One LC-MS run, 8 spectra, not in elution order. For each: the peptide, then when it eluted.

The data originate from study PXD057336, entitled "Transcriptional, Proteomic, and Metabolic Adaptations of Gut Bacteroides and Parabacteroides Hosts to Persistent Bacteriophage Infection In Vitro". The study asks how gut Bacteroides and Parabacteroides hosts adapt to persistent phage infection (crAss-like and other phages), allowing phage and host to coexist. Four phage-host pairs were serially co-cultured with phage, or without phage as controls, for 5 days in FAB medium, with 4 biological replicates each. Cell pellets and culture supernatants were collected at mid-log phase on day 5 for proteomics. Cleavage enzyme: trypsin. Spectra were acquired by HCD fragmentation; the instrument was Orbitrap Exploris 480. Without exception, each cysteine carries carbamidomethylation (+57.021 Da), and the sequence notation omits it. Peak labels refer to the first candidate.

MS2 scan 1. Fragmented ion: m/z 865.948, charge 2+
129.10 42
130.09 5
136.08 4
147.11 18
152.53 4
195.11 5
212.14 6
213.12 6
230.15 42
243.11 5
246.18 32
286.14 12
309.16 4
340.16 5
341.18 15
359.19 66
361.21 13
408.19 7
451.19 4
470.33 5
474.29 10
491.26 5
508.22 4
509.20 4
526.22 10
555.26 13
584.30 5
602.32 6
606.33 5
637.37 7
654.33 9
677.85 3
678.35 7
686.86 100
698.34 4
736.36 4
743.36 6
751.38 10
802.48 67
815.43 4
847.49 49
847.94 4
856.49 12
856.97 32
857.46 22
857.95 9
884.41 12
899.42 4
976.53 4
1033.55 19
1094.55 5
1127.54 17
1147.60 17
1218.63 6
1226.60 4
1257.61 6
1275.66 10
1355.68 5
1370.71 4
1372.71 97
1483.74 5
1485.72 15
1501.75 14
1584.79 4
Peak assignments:
129.10 y1-H2O
130.09 y1-NH3
136.08 Y immonium
147.11 y1
212.14 b2-H2O
213.12 b2-NH3
230.15 b2
243.11 internal-GAN
246.18 y2
340.16 internal-PGAN
341.18 b3-H2O
359.19 b3
361.21 y3
474.29 y4
526.22 internal-PGANGE
584.30 b6
602.32 internal-PLYLD
677.85 y13-H2O(2+)
678.35 y13-NH3(2+)
686.86 y13(2+)
698.34 b7
743.36 b14(2+)
751.38 y14(2+)
815.43 y15(2+)
847.49 y7
884.41 b9
976.53 y8
1033.55 y9
1094.55 b11
1147.60 y10
1218.63 y11
1257.61 b12
1275.66 y12
1355.68 y13-NH3
1370.71 b13
1372.71 y13
1483.74 y14-H2O
1485.72 b14
1501.75 y14
1584.79 b15
Proposed peptide: TKEPGANGEPLYLDVK (firm, 99%)
RT: 56.1 min

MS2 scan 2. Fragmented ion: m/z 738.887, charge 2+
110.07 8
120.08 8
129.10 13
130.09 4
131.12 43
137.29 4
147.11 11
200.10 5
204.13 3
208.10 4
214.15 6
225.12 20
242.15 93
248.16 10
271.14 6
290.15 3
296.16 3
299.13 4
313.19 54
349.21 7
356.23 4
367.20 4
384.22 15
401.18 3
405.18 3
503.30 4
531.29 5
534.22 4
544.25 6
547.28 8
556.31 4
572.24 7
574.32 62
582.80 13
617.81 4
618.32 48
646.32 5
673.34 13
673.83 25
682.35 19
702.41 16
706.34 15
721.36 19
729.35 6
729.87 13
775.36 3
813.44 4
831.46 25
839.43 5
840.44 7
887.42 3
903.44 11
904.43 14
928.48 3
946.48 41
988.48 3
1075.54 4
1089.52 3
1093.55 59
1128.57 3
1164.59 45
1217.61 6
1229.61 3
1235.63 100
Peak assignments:
120.08 F immonium
129.10 y1-H2O
130.09 y1-NH3
147.11 y1
200.10 internal-QA
214.15 a2
225.12 b2-NH3
242.15 b2
248.16 y2
271.14 internal-QAA
290.15 internal-AAF
296.16 b3-NH3
313.19 b3
349.21 y3
356.23 a4
367.20 b4-NH3
384.22 b4
405.18 internal-AAFD
503.30 a5
531.29 b5
547.28 y9(2+)
556.31 y5-H2O
574.32 y5
582.80 y10(2+)
618.32 y11(2+)
646.32 b6
673.34 y12-H2O(2+)
673.83 y12-NH3(2+)
682.35 y12(2+)
702.41 y6
775.36 b7
813.44 y7-H2O
831.46 y7
928.48 y8-H2O
946.48 y8
1075.54 y9-H2O
1093.55 y9
1128.57 b10
1164.59 y10
1217.61 y11-H2O
1229.61 b11
1235.63 y11
Proposed peptide: LQAAFDEKPQTTK (firm, 99%)
RT: 41.7 min

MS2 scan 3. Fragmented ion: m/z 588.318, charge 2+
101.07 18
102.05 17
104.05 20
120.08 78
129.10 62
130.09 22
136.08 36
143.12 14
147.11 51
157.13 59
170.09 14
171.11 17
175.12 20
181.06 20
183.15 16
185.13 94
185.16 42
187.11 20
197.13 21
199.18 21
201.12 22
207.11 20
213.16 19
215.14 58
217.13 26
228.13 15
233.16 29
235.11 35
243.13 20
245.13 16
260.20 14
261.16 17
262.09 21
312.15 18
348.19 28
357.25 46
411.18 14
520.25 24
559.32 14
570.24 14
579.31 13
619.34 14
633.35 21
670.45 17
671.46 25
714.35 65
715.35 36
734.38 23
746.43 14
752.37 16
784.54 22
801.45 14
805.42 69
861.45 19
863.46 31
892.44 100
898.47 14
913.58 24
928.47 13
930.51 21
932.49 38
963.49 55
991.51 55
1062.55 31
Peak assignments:
104.05 M immonium
129.10 y1-H2O
130.09 y1-NH3
147.11 y1
157.13 a2
185.13 b2
260.20 y2
579.31 precursor-H2O(2+)
619.34 y5
734.38 y6
805.42 y7
892.44 y8
991.51 y9
1062.55 y10
Proposed peptide: LAVSADIDMLK (firm, 99%)
RT: 77.5 min

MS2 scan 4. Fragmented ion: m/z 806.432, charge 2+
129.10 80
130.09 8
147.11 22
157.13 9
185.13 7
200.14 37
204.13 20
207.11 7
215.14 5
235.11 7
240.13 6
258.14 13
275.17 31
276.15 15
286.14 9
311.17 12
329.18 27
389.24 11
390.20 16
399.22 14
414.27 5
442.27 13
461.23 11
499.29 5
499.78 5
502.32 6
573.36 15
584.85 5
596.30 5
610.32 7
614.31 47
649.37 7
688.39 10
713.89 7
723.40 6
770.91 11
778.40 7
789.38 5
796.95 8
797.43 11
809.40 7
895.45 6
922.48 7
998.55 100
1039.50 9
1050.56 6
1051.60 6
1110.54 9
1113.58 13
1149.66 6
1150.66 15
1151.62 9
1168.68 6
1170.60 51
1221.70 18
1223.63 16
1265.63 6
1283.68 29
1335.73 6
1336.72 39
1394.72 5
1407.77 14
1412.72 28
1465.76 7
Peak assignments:
129.10 y1-H2O
130.09 y1-NH3
147.11 y1
157.13 internal-AL-CO
185.13 internal-AL
200.14 b2
258.14 y2-H2O
286.14 internal-LGD
311.17 b3-H2O
329.18 b3
389.24 y3
399.22 internal-VDAL
414.27 a4
442.27 b4
499.29 b5
499.78 y9(2+)
502.32 y4
573.36 y5
596.30 b6-H2O
610.32 internal-PNVDAL
614.31 b6
688.39 y6
770.91 y14(2+)
797.43 precursor-H2O(2+)
998.55 y9
1039.50 b10
1110.54 b11
1113.58 y10
1170.60 y11
1223.63 b12
1283.68 y12
1394.72 y13-H2O
1412.72 y13
1465.76 b14
Proposed peptide: AKELGDPNVDALIEK (firm, 99%)
RT: 61.7 min

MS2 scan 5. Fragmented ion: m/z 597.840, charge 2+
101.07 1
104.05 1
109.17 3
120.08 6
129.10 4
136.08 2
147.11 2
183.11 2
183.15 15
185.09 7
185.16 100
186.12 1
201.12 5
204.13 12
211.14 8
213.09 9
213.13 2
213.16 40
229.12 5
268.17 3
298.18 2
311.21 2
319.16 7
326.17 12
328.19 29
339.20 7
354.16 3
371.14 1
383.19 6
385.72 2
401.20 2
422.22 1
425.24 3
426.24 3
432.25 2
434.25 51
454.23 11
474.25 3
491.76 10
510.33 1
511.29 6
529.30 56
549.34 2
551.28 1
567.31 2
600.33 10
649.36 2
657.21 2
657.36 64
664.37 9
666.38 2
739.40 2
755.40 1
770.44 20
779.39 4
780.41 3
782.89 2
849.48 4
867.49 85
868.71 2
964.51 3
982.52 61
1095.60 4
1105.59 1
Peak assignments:
129.10 y1-H2O
147.11 y1
183.15 internal-PL-CO
185.09 internal-DP-CO
185.16 a2
186.12 y2-H2O
201.12 internal-ID-CO
204.13 y2
211.14 internal-PL
213.09 internal-DP
213.16 b2
229.12 internal-ID
268.17 internal-PLG
319.16 y3
326.17 internal-IDP
328.19 b3
339.20 internal-PLGA
383.19 internal-DPLG
385.72 y8(2+)
425.24 b4
432.25 y4
434.25 y9(2+)
491.76 y10(2+)
511.29 y5-H2O
529.30 y5
549.34 internal-PLGAPL
600.33 y6
657.36 y7
666.38 b7
770.44 y8
849.48 y9-H2O
867.49 y9
964.51 y10-H2O
982.52 y10
1095.60 y11
Proposed peptide: VIDPLGAPLDGK (firm, 99%)
RT: 73.8 min

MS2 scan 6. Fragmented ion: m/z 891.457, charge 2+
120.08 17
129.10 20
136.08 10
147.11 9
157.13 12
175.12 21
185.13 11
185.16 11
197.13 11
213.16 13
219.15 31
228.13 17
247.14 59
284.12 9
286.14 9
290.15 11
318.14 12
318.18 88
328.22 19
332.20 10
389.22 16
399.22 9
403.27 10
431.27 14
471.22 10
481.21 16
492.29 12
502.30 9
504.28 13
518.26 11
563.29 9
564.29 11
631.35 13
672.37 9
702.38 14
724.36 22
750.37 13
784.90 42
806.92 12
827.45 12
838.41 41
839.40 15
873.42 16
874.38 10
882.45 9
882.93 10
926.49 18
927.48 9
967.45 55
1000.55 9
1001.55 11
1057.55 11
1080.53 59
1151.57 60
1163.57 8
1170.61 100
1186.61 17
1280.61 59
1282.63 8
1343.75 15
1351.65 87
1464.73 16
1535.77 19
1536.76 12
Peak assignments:
120.08 F immonium
136.08 Y immonium
157.13 internal-AI-CO
175.12 y1
185.13 internal-AI
219.15 a2
247.14 b2
290.15 y2
318.18 b3
332.20 internal-FAI
403.27 a4
431.27 b4
502.30 b5
504.28 y4
631.35 b6
702.38 b7
724.36 y6
838.41 y7
882.45 precursor-H2O(2+)
926.49 b9-H2O
967.45 y8
1080.53 y9
1151.57 y10
1280.61 y11
1351.65 y12
1464.73 y13
1535.77 y14
Proposed peptide: VFAIAEALENGYTIDR (firm, 99%)
RT: 99.0 min

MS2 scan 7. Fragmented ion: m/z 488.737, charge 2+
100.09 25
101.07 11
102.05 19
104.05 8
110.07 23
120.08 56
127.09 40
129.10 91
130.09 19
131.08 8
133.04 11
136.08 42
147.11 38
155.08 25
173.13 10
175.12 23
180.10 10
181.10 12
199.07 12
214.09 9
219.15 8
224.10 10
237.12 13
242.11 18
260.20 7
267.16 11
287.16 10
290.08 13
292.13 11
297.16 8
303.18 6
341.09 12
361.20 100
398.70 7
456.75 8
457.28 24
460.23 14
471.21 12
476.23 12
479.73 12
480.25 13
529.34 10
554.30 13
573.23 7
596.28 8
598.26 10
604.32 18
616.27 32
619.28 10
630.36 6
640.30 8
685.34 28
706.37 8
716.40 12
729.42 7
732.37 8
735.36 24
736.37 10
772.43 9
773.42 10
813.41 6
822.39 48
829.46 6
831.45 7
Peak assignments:
101.07 Q immonium
102.05 E immonium
104.05 M immonium
110.07 H immonium
136.08 Y immonium
175.12 y1
292.13 b2
398.70 y6-NH3(2+)
479.73 precursor-H2O(2+)
554.30 y4
685.34 y5
813.41 y6
Proposed peptide: YQMHLER (good, 95%)
RT: 39.7 min

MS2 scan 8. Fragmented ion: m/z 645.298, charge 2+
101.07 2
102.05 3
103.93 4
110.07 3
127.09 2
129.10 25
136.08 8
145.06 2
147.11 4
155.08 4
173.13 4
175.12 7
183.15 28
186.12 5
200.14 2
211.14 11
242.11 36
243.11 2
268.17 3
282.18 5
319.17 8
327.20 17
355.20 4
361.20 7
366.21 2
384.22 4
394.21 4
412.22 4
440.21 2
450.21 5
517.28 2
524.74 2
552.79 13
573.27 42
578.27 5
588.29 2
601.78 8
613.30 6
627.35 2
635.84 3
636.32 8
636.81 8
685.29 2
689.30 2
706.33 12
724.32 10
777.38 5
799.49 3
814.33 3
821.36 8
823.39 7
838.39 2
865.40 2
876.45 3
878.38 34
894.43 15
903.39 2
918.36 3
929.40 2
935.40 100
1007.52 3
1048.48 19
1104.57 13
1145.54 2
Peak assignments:
101.07 Q immonium
127.09 internal-GP-CO
145.06 b2
155.08 internal-GP
175.12 y1
183.15 internal-PL-CO
211.14 internal-PL
242.11 b3
268.17 internal-GPL
319.17 y3
327.20 a4
355.20 b4
384.22 a5
394.21 b5-H2O
412.22 b5
440.21 internal-PLGGD
450.21 y4
524.74 y10(2+)
573.27 y11(2+)
578.27 y5
601.78 y12(2+)
689.30 y6-NH3
706.33 y6
821.36 y7
878.38 y8
918.36 y9-NH3
935.40 y9
1048.48 y10
1145.54 y11
Proposed peptide: SGPLGGDQQMGSR (firm, 99%)
RT: 41.8 min